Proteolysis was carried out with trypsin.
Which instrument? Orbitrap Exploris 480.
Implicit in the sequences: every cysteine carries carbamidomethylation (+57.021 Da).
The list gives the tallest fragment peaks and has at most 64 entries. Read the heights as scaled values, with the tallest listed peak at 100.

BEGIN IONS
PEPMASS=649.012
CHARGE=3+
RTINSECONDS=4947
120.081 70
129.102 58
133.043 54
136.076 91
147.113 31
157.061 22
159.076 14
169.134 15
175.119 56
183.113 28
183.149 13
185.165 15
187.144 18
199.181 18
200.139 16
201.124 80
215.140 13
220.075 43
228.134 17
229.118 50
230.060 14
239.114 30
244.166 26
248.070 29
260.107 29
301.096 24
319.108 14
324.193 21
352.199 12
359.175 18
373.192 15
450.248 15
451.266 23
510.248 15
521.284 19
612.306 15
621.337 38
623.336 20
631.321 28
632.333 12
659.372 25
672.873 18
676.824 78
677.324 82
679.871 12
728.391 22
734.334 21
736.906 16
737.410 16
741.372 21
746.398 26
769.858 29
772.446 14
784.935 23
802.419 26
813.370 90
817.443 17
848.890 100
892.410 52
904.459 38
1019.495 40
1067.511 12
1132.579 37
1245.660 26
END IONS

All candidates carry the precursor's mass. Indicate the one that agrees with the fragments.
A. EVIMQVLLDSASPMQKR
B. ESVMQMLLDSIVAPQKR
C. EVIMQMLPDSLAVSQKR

EVIMQVLLDSASPMQKR, listed as A.

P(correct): 99%
Assigned peaks: {"y(1)+": 175.119, "y(5)+": 659.372, "y(6)+": 746.398, "y(7)+": 817.443, "y(8)+": 904.459, "y(9)+": 1019.495, "y(9)++": 510.248, "y(10)+": 1132.579, "y(11)+": 1245.660, "y(11)++": 623.336, "y(12)++": 672.873, "y(13)++": 736.906, "y(14)++": 802.419, "b(2)+": 229.118, "y(6)-H2O+": 728.391, "b(3)-H2O+": 324.193, "a(2)+": 201.124, "internal MQV": 359.175, "internal IMQ": 373.192, "y(13)++ isotope": 737.410}
Further peaks fit a co-eluting peptide: CSASADERYYGYAGAFR (3+), giving b(2)+ 248.070, b(3)+ 319.108, y(4)+ 450.248, y(5)+ 521.284, y(7)+ 741.372